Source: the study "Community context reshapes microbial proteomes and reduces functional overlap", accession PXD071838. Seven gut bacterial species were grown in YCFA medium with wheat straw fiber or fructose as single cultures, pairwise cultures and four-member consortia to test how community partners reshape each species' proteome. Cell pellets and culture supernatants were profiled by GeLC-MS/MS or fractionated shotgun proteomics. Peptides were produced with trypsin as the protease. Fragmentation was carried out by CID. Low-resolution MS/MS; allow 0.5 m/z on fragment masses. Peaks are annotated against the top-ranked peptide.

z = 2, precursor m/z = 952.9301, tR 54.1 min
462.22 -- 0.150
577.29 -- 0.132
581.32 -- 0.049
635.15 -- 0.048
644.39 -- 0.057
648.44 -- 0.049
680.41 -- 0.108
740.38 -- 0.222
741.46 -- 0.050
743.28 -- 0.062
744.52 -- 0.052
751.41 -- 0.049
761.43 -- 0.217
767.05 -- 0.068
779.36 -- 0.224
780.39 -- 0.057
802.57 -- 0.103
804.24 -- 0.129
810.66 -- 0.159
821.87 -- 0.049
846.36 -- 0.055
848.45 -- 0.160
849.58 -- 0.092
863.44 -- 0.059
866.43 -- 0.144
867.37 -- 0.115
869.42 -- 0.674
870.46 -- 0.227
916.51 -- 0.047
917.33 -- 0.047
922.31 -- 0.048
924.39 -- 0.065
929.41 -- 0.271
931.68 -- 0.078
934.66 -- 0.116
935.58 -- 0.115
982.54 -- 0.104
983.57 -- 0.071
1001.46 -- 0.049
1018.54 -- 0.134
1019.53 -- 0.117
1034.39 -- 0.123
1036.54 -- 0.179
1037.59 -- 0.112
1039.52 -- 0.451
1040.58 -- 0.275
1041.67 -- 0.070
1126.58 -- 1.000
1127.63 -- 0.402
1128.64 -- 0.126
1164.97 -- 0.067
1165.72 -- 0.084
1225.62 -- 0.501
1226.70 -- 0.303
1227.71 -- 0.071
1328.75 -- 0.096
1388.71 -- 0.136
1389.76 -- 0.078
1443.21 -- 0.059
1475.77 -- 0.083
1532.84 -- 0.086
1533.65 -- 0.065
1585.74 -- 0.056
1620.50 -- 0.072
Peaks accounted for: 462.22 y4, 577.29 y5, 680.41 b7, 740.38 y6, 741.46 y6 13C, 751.41 a8, 761.43 b8-H2O, 767.05 y14^2, 779.36 b8, 780.39 b8 13C, 810.66 y15^2, 848.45 b9-H2O, 849.58 b9-H2O 13C, 866.43 b9, 869.42 y7, 870.46 y7 13C, 924.39 y17^2, 982.54 y8, 983.57 y8 13C, 1018.54 b11-H2O, 1036.54 b11, 1037.59 b11 13C, 1039.52 y9, 1040.58 y9 13C, 1126.58 y10, 1127.63 y10 13C, 1165.72 b12, 1225.62 y11, 1226.70 y11 13C, 1328.75 b13, 1388.71 y12, 1389.76 y12 13C, 1475.77 y13, 1532.84 y14, 1533.65 y14 13C
Likeliest peptide: GDISGSYVSGIEYDTGER (almost certain)
Modifications: none
Calculated mass: 1903.8436 Da
Share of listed intensity explained: 75%
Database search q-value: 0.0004
Taxon: Butyrivibrio fibrisolvens
Measured neutral mass: 1903.846 Da